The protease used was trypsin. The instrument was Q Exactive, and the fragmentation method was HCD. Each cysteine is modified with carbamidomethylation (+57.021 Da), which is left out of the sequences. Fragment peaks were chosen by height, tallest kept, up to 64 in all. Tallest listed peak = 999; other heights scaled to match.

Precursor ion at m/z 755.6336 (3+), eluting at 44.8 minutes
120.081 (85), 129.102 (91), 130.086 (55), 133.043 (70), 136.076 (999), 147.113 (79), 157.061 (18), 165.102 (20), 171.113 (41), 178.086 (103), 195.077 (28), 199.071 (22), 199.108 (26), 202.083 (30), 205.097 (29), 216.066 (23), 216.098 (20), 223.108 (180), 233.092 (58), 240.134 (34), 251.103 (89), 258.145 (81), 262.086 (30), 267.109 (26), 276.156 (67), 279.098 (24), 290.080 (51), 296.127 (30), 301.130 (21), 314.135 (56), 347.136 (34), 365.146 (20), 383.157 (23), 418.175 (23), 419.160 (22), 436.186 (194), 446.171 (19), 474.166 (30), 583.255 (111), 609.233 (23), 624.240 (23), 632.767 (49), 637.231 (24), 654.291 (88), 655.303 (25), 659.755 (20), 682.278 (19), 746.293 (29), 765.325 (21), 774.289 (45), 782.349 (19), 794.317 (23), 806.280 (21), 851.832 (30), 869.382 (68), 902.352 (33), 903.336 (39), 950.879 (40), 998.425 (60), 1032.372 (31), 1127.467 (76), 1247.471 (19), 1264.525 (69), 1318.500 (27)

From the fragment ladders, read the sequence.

Since the precursor at m/z 755.6336 has charge 3+, its neutral mass is 2263.879 Da.

y fragments, read from the C-terminus, starting with one water and one proton (19.018):
y1 147.113: +128.095 = K
y2 276.156: +129.043 = E
y3 436.186: +160.030 = C(+57.02)
y4 583.255: +147.069 = F
y5 654.291: +71.036 = A
y6 782.349: +128.058 = Q
y7 869.382: +87.033 = S
y8 998.425: +129.043 = E
y9 1127.467: +129.042 = E
y10 1264.525: +137.058 = H
MH+ - last y ion: 1000.36 = an unread stretch

For the b series, read from the N-terminus and start from a proton (1.007):
b2 251.103: +250.096 = a gap that may be S + Y (this step gives no order)
b3 365.146: +114.043 = N

b 365.146 plus y 1264.525 differs from the neutral mass plus two protons by 636.22 = an unread stretch

The steps fix <250.096>N<636.22>HEESQAFCEK, where a mass stands for residues that they leave open.

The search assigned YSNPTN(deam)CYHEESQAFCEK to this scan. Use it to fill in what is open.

250.096 = YS (calculated 250.095)
636.22 = PTN(deam)C(cam)Y (calculated 636.221)
Peptide mass: 2263.879 Da (calculated).

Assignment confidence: confident, 99%
Matched peaks:
147.113 → y1
276.156 → y2
436.186 → y3
583.255 → y4
654.291 → y5
782.349 → y6
869.382 → y7
998.425 → y8
1127.467 → y9
1264.525 → y10
632.767 → y10^2+
794.317 → y12^2+
851.832 → y13^2+
902.352 → y14^2+
950.879 → y15^2+
251.103 → b2
365.146 → b3
129.102 → y1-H2O
130.086 → y1-NH3
258.145 → y2-H2O
418.175 → y3-H2O
419.160 → y3-NH3
765.325 → y6-NH3
233.092 → b2-H2O
347.136 → b3-H2O
223.108 → a2
171.113 → PT-CO internal
199.108 → PT internal
202.083 → SN internal
216.098 → SQ internal
262.086 → CE-CO internal
267.109 → HE internal
290.080 → CE internal
301.130 → YH internal
314.135 → PTN(deam) internal
474.166 → PTN(deam)C internal
637.231 → PTN(deam)CY internal
774.289 → PTN(deam)CYH internal
120.081 → imm(F)
133.043 → imm(C(cam))
136.076 → imm(Y)